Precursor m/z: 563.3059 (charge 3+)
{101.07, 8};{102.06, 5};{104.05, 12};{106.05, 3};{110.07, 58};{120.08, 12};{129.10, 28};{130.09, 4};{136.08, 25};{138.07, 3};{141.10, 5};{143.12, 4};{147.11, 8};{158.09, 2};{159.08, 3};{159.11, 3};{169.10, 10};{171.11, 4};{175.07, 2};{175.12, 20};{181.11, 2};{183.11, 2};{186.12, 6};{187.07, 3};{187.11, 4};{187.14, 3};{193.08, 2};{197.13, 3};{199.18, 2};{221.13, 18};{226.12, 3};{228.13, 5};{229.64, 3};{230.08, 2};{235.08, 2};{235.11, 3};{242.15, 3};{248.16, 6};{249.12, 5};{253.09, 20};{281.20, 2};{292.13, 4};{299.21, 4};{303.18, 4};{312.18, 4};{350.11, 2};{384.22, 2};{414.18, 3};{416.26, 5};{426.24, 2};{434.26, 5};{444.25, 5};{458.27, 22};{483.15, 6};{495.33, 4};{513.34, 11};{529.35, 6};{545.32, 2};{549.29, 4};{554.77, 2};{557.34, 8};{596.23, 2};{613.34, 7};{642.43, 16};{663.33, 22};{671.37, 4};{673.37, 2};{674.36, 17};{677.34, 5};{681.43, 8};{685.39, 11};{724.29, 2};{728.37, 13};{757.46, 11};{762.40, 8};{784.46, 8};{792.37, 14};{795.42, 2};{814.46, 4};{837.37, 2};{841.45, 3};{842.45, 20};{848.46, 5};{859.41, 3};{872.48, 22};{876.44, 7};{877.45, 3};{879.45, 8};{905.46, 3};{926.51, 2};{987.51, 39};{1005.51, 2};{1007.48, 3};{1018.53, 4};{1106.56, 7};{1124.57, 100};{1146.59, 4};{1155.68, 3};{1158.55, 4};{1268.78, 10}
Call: GKLTIPAMNVNDSVTK
Match confidence: secure, 99%
PTMs: none | Molecular formula: C72H126N20O24S | Precursor error: -0.9 ppm | Share of listed intensity explained: 20% | Bond coverage: 11 of 15 | From protein: Adenosylhomocysteinase (Tb11.01.1350, Q383X0) | Residues: 170-185 | Residues the ladder does not order: G1-K2, T4-I5, P6-A7, S13-V14
Matched peaks: 147.11 (y1) | 248.16 (y2) | 434.26 (y4) | 549.29 (y5) | 663.33 (y6) | 762.40 (y7) | 876.44 (y8) | 1007.48 (y9) | 186.12 (b2) | 299.21 (b3) | 513.34 (b5) | 681.43 (b7) | 926.51 (b9) | 129.10 (y1-H2O) | 130.09 (y1-NH3) | 859.41 (y8-NH3) | 1158.55 (y11-NH3) | 169.10 (b2-NH3) | 281.20 (b3-H2O) | 141.10 (b3-H2O^2) | 495.33 (b5-H2O) | 104.05 (imm(M))

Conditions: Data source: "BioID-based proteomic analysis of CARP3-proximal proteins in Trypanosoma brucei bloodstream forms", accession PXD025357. Organism of origin: Trypanosoma brucei. Sample details: material: cells; time: bloodstream form. Cleaved with trypsin. Which instrument? Q Exactive. These are deconvoluted peaks, so an ion of higher charge, the precursor included, can appear at its 1+ m/z.